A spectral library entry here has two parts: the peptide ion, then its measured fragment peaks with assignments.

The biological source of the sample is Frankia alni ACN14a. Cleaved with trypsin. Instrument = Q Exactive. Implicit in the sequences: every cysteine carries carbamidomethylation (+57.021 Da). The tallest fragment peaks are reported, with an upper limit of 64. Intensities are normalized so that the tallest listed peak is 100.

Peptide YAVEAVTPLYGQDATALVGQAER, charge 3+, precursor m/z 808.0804
* 175.119 (16.7%) <y1>
* 183.150 (5.4%)
* 185.092 (5.3%)
* 187.108 (9.4%)
* 199.108 (5.2%)
* 207.113 (5.4%) <a2>
* 213.087 (7.1%)
* 215.103 (5.6%)
* 235.107 (11.9%) <b2>
* 300.154 (5.5%) <internal AVE>
* 326.171 (10.8%)
* 334.176 (5.0%) <b3>
* 375.201 (6.0%) <y3>
* 383.201 (5.2%)
* 400.230 (100.0%)
* 475.260 (5.4%)
* 503.257 (4.9%) <y4>
* 515.255 (6.6%)
* 534.251 (8.8%) <b5>
* 560.279 (42.5%) <y5>
* 583.857 (10.3%)
* 584.361 (13.1%)
* 586.293 (6.6%)
* 633.323 (6.0%) <b6>
* 633.893 (8.6%)
* 657.329 (9.5%)
* 659.346 (27.1%) <y6>
* 674.314 (5.9%) <internal PLYGQD>
* 702.719 (8.7%)
* 734.372 (6.3%) <b7>
* 748.879 (7.8%)
* 772.432 (22.8%) <y7>
* 775.361 (5.2%)
* 785.392 (5.1%)
* 792.513 (7.1%)
* 842.413 (20.2%)
* 843.451 (22.7%)
* 845.444 (6.1%)
* 854.485 (6.5%)
* 891.581 (10.6%)
* 904.510 (5.2%)
* 905.011 (9.4%)
* 938.486 (5.6%)
* 939.507 (5.7%)
* 940.028 (9.2%)
* 940.529 (18.3%)
* 944.515 (21.9%) <b9>
* 948.017 (12.4%)
* 971.456 (10.9%)
* 1005.055 (8.7%)
* 1015.555 (9.5%) <y10>
* 1042.493 (12.6%)
* 1049.041 (31.3%)
* 1053.074 (8.1%)
* 1053.578 (30.7%)
* 1130.578 (13.0%) <y11>
* 1155.581 (6.8%)
* 1156.582 (7.3%)
* 1166.711 (14.0%)
* 1167.708 (20.3%)
* 1238.788 (5.8%)
* 1265.772 (8.6%)
* 1266.780 (11.9%)
* 1315.670 (8.5%) <y13>
P(correct): 0.99

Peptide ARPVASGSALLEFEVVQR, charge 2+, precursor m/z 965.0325
* 169.133 (7.9%) <internal PV-CO>
* 171.149 (15.2%)
* 175.119 (36.3%) <y1>
* 197.128 (5.4%) <internal PV>
* 199.144 (47.2%)
* 211.119 (51.1%) <b2-NH3>
* 215.135 (3.8%)
* 221.128 (15.6%)
* 228.147 (32.0%) <b2>
* 249.123 (8.9%)
* 253.191 (7.3%)
* 286.151 (10.3%) <y2-NH3>
* 298.213 (51.1%)
* 322.186 (7.0%)
* 328.112 (6.0%)
* 369.287 (3.2%)
* 397.280 (5.9%)
* 458.272 (21.3%)
* 501.315 (18.1%) <y4>
* 548.284 (28.8%)
* 576.824 (3.2%) <b12^2>
* 621.336 (8.3%)
* 650.362 (5.0%) <b13^2>
* 692.370 (11.4%)
* 714.878 (6.9%) <b14^2>
* 718.398 (5.3%)
* 767.853 (20.0%)
* 777.426 (15.3%) <y6>
* 805.457 (8.2%)
* 833.421 (5.4%)
* 851.465 (7.8%) <y16^2>
* 910.508 (5.5%) <b10>
* 944.016 (6.1%)
* 950.509 (5.6%)
* 956.037 (14.4%) <prec-H2O^2>
* 956.526 (22.6%) <prec-NH3^2>
* 957.513 (9.2%)
* 1019.542 (6.9%) <y8>
* 1023.589 (4.6%) <b11>
* 1045.494 (27.3%)
* 1063.535 (6.3%)
* 1152.640 (16.8%) <b12>
* 1203.658 (5.9%) <y10>
* 1207.599 (15.5%)
* 1255.637 (7.3%)
* 1256.641 (8.5%)
* 1312.660 (6.0%)
* 1313.650 (6.6%)
* 1322.626 (9.0%)
* 1347.725 (8.7%) <y12>
* 1399.706 (4.6%)
* 1400.750 (6.4%) <a14>
* 1428.750 (16.6%) <b14>
* 1434.757 (11.1%) <y13>
* 1437.657 (5.2%)
* 1456.717 (5.3%)
* 1505.791 (10.6%) <y14>
* 1527.818 (7.4%) <b15>
* 1534.706 (100.0%)
* 1626.894 (6.5%) <b16>
* 1633.788 (8.4%)
* 1701.926 (42.0%) <y16>
* 1754.951 (8.6%) <b17>
* 1755.932 (9.2%)
P(correct): 0.99